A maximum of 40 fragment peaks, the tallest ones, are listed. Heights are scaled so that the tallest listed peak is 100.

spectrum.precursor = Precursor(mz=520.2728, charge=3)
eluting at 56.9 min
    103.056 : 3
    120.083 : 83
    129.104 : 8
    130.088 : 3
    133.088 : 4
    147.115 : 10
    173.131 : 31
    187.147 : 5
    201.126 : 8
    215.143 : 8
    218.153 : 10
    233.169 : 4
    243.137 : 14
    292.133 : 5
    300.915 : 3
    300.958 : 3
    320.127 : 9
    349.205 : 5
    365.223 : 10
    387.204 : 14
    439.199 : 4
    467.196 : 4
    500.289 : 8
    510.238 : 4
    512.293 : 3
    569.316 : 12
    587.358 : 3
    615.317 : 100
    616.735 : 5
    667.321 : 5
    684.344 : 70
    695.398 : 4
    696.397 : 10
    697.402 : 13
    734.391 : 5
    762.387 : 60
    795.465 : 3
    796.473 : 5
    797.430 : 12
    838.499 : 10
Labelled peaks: 147.115 (y1), 218.153 (y2), 365.223 (y3), 512.293 (y4), 569.316 (y5), 684.344 (y6), 797.430 (y7), 387.204 (b3), 500.289 (b4), 615.317 (b5), 762.387 (b6), 129.104 (y1-H2O), 130.088 (y1-NH3), 201.126 (y2-NH3), 667.321 (y6-NH3), 734.391 (a6), 215.143 (int. EI-CO), 243.137 (int. EI), 320.127 (int. N(deam)GF), 467.196 (int. N(deam)GFF), 120.083 (imm. F)
Best candidate: RTEIDFLN(deam)GFFAK (99%)
PTMs: deamidation on N8
Matched intensity: 79%
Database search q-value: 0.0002

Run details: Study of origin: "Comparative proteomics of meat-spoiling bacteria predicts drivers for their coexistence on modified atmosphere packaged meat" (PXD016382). Sample conditions: material: bacterial cells; medium: meat simulation medium; time: exponential growth phase. Peptides were produced with trypsin as the protease. Mass spectrometer: Q Exactive HF-X. Fragmentation method: HCD.